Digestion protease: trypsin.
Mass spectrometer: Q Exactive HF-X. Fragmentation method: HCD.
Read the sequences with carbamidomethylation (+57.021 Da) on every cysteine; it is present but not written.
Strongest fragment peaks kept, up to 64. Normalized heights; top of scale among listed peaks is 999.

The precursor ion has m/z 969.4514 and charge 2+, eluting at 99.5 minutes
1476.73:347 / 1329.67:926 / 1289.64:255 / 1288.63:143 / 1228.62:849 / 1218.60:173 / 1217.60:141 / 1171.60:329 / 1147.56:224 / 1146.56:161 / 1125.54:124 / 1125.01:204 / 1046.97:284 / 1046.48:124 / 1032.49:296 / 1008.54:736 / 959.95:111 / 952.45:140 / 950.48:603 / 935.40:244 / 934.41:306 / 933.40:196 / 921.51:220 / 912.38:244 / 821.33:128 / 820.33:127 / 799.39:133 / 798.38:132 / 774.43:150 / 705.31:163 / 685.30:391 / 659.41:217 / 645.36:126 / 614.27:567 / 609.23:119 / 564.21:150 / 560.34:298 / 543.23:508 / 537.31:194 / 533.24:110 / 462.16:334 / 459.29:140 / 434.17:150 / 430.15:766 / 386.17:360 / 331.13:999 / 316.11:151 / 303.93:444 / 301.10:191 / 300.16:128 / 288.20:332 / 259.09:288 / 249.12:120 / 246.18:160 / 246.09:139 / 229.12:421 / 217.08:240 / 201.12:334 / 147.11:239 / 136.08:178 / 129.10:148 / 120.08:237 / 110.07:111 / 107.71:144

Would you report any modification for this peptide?
None to report.

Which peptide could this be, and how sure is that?
TDNMFTGYSFDVTNVVK [high]

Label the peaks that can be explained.
331.13 -> b3; 1329.67 -> y12; 1228.62 -> y11; 1008.54 -> y9; 1476.73 -> y13; 462.16 -> b4; 1171.60 -> y10; 560.34 -> y5; 217.08 -> b2; 147.11 -> y1; 120.08 -> immonium F; 921.51 -> y8; 659.41 -> y6; 136.08 -> immonium Y; 246.18 -> y2; 434.17 -> a4; 774.43 -> y7; 129.10 -> y1-H2O; 459.29 -> y4; 609.23 -> b5

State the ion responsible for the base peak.
m/z 331.13, ion b3, the first 3 residues (TDN), charge 1+.